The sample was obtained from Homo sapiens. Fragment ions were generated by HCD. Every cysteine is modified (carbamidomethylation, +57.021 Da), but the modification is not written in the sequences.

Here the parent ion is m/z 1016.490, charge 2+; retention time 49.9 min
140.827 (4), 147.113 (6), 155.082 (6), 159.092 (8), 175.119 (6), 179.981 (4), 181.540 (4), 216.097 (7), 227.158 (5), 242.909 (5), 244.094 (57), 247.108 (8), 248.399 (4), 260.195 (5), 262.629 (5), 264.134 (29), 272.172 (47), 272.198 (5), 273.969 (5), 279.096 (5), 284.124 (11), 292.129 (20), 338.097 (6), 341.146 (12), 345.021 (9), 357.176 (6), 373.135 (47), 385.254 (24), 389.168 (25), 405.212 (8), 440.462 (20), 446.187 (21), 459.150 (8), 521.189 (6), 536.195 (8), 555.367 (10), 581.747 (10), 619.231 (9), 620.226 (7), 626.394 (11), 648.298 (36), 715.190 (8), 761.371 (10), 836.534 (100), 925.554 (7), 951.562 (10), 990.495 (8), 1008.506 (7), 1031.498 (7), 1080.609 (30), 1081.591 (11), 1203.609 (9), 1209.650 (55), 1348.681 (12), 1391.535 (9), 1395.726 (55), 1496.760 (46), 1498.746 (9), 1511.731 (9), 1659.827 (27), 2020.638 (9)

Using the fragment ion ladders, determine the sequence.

In neutral form, the 2+ precursor at m/z 1016.490 has a mass of 2030.965 Da.

The y-ion series, read from the C-terminus, with a start of 19.018 (water plus a proton):
y1 175.119: +156.101 = R
y2 272.172: +97.053 = P
y3 385.254: +113.082 = L/I
y5 555.367: +170.113 = a gap consistent with A + V, or G + L/I
y6 626.394: +71.027 = A
y8 836.534: +210.140 = a gap consistent with L/I + P
y9 951.562: +115.028 = D
y10 1080.609: +129.047 = E
y11 1209.650: +129.041 = E
y12 1395.726: +186.076 = W
y13 1496.760: +101.034 = T
y14 1659.827: +163.067 = Y
Taking the last y ion from MH+ leaves 372.15 = a mass that would fit W + W

Here is the b series, read from the N-terminus and starting from a proton (1.007):
b2 244.094: +243.087 = a gap consistent with D + Q, or E + N, or G + W
b3 373.135: +129.041 = E
b4 536.195: +163.060 = Y

From these steps alone: [243.087]EYTWEED[210.140]A[170.113]LPR. Read L as L or I.

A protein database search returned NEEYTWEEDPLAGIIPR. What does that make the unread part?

The gap of 243.087 is NE, calculated 243.086.
The gap of 210.140 is PL, calculated 210.137.
The gap of 170.113 is GI, calculated 170.106.
The whole peptide comes to 2030.959 Da, against 2030.965 measured.

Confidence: 99%
Peak identities: 159.092 imm(W); 175.119 y1; 216.097 a2; 244.094 b2; 272.172 y2; 373.135 b3; 385.254 y3; 536.195 b4; 555.367 y5; 619.231 b5-H2O; 620.226 b5-NH3; 626.394 y6; 836.534 y8; 951.562 y9; 1080.609 y10; 1209.650 y11; 1395.726 y12; 1496.760 y13; 1659.827 y14